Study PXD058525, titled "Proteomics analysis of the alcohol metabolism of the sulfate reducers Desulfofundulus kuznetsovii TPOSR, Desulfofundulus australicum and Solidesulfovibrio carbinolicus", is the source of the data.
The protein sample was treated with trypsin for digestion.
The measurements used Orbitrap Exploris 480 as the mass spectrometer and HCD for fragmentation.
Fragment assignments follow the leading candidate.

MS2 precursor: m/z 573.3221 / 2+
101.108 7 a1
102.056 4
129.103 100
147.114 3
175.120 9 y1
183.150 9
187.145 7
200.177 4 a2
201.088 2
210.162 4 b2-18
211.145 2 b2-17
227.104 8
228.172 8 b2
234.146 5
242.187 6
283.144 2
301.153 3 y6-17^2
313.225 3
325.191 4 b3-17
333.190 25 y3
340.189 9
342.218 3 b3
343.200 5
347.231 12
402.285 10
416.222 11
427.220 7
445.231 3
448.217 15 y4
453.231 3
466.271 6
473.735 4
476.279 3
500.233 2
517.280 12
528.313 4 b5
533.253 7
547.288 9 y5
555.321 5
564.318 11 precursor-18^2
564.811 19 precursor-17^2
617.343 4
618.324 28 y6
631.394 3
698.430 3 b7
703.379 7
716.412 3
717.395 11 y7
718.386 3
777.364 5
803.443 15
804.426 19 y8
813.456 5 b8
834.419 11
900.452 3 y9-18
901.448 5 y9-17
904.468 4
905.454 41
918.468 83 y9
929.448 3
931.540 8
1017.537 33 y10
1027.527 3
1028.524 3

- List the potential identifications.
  {"KVNSVAVN[Deamidated]ASR": 0.99}

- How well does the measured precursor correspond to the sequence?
  Error in ppm: +8.4 (calculated m/z 573.3173).